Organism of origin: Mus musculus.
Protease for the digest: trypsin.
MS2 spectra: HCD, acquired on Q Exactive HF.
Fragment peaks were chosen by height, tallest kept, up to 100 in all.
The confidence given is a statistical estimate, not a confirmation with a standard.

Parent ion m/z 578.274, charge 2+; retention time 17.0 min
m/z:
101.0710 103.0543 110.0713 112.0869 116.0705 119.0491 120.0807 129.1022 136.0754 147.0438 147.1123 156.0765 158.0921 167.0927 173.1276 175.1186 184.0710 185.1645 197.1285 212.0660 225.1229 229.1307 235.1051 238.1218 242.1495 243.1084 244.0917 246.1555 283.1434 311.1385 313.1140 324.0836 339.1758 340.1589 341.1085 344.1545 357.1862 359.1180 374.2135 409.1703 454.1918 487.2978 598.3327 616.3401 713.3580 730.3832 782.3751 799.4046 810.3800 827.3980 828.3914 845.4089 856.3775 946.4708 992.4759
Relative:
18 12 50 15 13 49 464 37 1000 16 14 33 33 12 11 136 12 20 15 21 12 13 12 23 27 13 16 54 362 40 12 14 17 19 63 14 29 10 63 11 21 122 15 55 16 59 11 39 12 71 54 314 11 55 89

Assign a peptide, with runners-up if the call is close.
YFS(+27.99)NELQAR
How sure: 0.90
Could also be: n/a

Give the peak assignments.
mz,ion
136.0754,immonium Y
120.0807,immonium F
283.1434,a2
845.4089,y7
175.1186,y1
487.2978,y4
992.4759,y8
827.3980,y7-H2O
374.2135,y3
341.1085,int. S(+27.99)NE-H2O
730.3832,y6
616.3401,y5
246.1555,y2
311.1385,b2
158.0921,y1-NH3
357.1862,y3-NH3
242.1495,int. LQ
101.0710,immonium Q
713.3580,y6-NH3
244.0917,int. NE
598.3327,y5-H2O
112.0869,immonium R-NH3
229.1307,y2-NH3
359.1180,int. S(+27.99)NE

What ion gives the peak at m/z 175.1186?
m/z 175.1186 is identified as y1, representing the last residue (R), charge 1+.

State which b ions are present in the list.
b2.